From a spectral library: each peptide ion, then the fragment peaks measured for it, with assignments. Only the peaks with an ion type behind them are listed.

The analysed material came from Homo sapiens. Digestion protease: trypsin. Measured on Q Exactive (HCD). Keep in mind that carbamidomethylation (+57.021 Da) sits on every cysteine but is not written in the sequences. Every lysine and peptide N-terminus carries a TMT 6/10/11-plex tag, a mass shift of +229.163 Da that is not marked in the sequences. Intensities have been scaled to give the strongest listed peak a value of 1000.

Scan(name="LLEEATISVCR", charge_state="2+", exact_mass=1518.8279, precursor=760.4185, peak_list={175.119: (219, "y1"), 230.170: (1000, "whole tag"), 315.259: (221, "a1"), 318.123: (165, "y2-NH3"), 343.254: (387, "b1"), 456.339: (157, "b2"), 585.379: (148, "b3"), 714.421: (191, "b4"), 751.414: (56, "precursor-H2O++"), 785.462: (165, "b5"), 806.420: (148, "y7"), 868.494: (55, "b6-H2O"), 886.505: (248, "b6"), 935.457: (225, "y8"), 1064.504: (216, "y9"), 1068.607: (44, "b8-H2O"), 1086.625: (107, "b8"), 1177.584: (279, "y10")})
How sure: 99%

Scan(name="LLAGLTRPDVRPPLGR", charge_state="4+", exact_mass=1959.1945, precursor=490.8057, peak_list={175.119: (119, "y1"), 213.087: (53, "internal-PD"), 230.170: (387, "whole tag"), 256.177: (114, "internal-VR"), 270.168: (146, "y5++"), 315.259: (64, "a1"), 343.254: (176, "b1"), 397.753: (1000, "y7++"), 442.277: (182, "y4"), 456.338: (148, "b2"), 477.818: (59, "b7++"), 503.792: (58, "y9++"), 527.376: (77, "b3"), 539.330: (544, "y5"), 583.858: (691, "b9++"), 584.398: (187, "b4"), 623.855: (51, "y11-NH3++"), 697.478: (71, "b5")})
How sure: 99%

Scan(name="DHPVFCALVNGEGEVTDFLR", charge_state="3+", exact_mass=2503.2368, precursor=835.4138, peak_list={120.081: (208, "Imm-F"), 175.119: (260, "y1"), 230.170: (467, "whole tag"), 339.692: (585, "b4++"), 345.197: (195, "b1"), 413.226: (596, "b5++"), 435.271: (401, "y3"), 454.260: (164, "a2"), 482.257: (1000, "b2"), 493.241: (921, "b6++"), 528.760: (628, "b7++"), 651.348: (149, "y5"), 678.377: (362, "b4"), 750.413: (224, "y6"), 825.442: (151, "b5"), 936.478: (336, "y8"), 1056.512: (105, "b7"), 1122.541: (340, "y10"), 1219.552: (199, "y11-NH3"), 1236.584: (454, "y11"), 1335.655: (293, "y12"), 1448.735: (104, "y13")})
How sure: 90%

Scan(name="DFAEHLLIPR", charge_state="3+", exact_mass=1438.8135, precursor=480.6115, peak_list={120.081: (154, "Imm-F"), 158.092: (105, "y1-NH3"), 175.119: (294, "y1"), 199.181: (98, "internal-LL-CO"), 223.156: (99, "internal-HL-CO"), 227.176: (107, "internal-LL"), 230.170: (282, "whole tag"), 249.098: (55, "internal-EH-H2O"), 251.150: (79, "internal-HL"), 255.145: (554, "y2-NH3"), 267.109: (56, "internal-EH"), 272.172: (401, "y2"), 345.197: (368, "b1"), 368.230: (51, "y3-NH3"), 374.745: (47, "y6++"), 385.256: (142, "y3"), 415.206: (300, "b5++"), 464.271: (133, "a2"), 492.266: (432, "b2"), 498.340: (671, "y4"), 535.308: (162, "a3"), 563.303: (590, "b3"), 611.425: (470, "y5"), 664.351: (332, "a4"), 692.346: (1000, "b4"), 748.483: (75, "y6"), 829.406: (64, "b5")})
How sure: 99%

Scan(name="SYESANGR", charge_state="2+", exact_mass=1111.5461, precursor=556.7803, peak_list={136.076: (118, "Imm-Y"), 158.092: (461, "y1-NH3"), 175.119: (691, "y1"), 230.170: (1000, "whole tag"), 317.202: (334, "b1"), 329.157: (117, "y3-NH3"), 452.271: (84, "a2"), 480.265: (133, "b2"), 504.252: (262, "y5"), 581.312: (90, "a3"), 609.307: (444, "b3"), 696.339: (275, "b4"), 739.381: (104, "a5"), 767.377: (289, "b5"), 796.357: (95, "y7"), 881.420: (253, "b6"), 938.441: (79, "b7")})
How sure: 99%